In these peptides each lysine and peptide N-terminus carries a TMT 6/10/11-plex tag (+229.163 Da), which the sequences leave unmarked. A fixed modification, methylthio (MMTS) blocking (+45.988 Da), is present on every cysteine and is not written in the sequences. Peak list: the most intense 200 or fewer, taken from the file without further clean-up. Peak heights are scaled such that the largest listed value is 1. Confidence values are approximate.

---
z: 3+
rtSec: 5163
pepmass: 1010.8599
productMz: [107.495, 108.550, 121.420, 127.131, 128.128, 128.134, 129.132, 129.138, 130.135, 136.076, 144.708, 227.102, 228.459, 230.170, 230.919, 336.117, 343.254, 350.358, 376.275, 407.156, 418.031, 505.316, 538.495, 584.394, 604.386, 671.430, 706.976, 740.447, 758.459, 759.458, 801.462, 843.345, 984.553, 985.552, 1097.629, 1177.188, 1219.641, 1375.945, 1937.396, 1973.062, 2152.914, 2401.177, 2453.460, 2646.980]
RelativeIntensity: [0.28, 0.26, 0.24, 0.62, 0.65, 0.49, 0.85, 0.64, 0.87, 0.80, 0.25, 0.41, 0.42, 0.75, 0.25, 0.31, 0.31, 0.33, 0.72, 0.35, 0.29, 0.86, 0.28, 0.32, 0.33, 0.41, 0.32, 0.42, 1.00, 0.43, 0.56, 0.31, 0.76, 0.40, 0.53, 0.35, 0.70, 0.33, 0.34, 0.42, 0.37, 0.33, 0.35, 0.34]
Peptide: ILQSSPEIGYDAMLGDFVNM[+15.9949]VEK (confidence 55%); or ILQSSPEIGYDAM[+15.9949]LGDFVNMVEK (confidence 30%)
From protein: 60 kDa heat shock protein, mitochondrial (HSPD1, G1T3Y8)
Species: Oryctolagus cuniculus
Peak annotations, assuming the first:
| m/z | ion |
|---|---|
| 127.131 | reporter ion |
| 128.128 | reporter ion |
| 128.134 | reporter ion |
| 129.132 | reporter ion |
| 129.138 | reporter ion |
| 130.135 | reporter ion |
| 136.076 | Y immonium |
| 227.102 | internal PE |
| 230.170 | whole tag |
| 336.117 | internal GYD |
| 343.254 | b1 |
| 376.275 | y1 |
| 407.156 | internal GYDA |
| 505.316 | y2 |
| 584.394 | b3 |
| 604.386 | y3 |
| 671.430 | b4 |
| 740.447 | b5-H2O |
| 758.459 | b5 |
| 759.458 | b5 13C |
| 801.462 | y5-CH4SO |
| 984.553 | b7 |
| 985.552 | b7 13C |
| 1097.629 | b8 |
| 1219.641 | y9-CH4SO |

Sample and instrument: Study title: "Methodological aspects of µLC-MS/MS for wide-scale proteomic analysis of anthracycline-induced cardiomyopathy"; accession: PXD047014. Sample organism: Oryctolagus cuniculus. Recorded for this sample: strain: New Zealand White; material: left ventricular myocardium; tmt channels: daunorubicin-treated and saline control, 3 animals each. Cleaved with trypsin. Spectra from Q Exactive, fragmentation method HCD.